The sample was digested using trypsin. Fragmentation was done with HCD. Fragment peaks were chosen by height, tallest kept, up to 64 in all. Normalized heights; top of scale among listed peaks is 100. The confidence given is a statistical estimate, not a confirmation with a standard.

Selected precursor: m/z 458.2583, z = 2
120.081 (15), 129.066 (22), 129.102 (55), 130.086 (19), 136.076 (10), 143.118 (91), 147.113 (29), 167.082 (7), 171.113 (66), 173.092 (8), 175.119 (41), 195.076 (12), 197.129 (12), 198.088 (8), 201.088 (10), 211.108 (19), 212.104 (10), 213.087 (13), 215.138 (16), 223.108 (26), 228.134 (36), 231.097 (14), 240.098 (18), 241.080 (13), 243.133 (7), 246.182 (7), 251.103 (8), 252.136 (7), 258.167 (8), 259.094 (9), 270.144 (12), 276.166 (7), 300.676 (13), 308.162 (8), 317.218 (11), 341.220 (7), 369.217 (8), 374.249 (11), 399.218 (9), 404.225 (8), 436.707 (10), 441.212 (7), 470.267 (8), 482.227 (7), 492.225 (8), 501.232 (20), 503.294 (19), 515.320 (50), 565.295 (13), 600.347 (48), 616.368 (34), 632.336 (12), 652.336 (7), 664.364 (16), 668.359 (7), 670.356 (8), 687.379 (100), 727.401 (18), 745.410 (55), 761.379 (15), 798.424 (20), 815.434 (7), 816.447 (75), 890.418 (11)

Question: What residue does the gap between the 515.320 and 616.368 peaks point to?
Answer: They sit 101.048 apart, and that matches threonine (T) (residue mass 101.048).

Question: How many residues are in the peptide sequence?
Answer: Number of residues: 9.

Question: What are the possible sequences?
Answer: VAETPTAVK (high, 90%)

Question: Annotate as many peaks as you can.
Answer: 129.102 (y1-18); 130.086 (y1-17); 143.118 (a2); 147.113 (y1); 171.113 (b2); 246.182 (y2); 252.136 (int PTA-18); 270.144 (int PTA); 317.218 (y3); 369.217 (int PTAV); 515.320 (y5); 616.368 (y6); 652.336 (b7-18); 727.401 (y7-18); 745.410 (y7); 816.447 (y8)

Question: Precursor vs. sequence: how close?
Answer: The calculated value is m/z 458.2609, and the resulting error is -5.7 ppm.